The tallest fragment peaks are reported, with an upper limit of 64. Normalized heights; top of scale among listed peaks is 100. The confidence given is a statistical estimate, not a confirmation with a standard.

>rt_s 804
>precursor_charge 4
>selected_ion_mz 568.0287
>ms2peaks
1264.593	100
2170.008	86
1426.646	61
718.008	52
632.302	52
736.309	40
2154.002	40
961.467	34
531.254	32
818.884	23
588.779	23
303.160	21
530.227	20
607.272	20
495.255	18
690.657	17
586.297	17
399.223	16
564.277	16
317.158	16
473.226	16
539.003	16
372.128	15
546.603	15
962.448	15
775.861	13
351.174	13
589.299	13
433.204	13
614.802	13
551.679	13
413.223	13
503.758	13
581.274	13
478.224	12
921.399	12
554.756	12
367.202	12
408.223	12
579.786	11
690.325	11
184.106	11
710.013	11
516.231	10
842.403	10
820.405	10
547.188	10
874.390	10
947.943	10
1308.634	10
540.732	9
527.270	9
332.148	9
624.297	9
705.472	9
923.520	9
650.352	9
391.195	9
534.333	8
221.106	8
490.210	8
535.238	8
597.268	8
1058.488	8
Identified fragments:
m/z 2170.008: y19
m/z 1426.646: y12
m/z 632.302: y11 2+
m/z 736.309: y6
m/z 961.467: y8
m/z 818.884: y14 2+
m/z 588.779: y10 2+
m/z 607.272: y5
m/z 690.657: y18 3+ isotope
m/z 317.158: b6 2+
m/z 473.226: internal HHTP
m/z 413.223: b8-H2O 2+
m/z 503.758: b9 2+
m/z 478.224: y4
m/z 690.325: y18 3+
m/z 1308.634: b12
m/z 332.148: internal GHH
m/z 391.195: y3
m/z 1058.488: y9-NH3
Matches:
#1 VTGHHTPLYSTNPKEESTDR [0.99]
PTMs: none; Elemental formula: C96H149N29O35; Intensity explained: 40%; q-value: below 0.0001; From protein: chitinase (Fjoh_4757, A5FAK7)

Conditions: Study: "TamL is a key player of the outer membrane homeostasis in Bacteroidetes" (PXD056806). Sampled organism(s): Flavobacterium johnsoniae. The digestion used trypsin. Spectra were acquired on timsTOF Pro.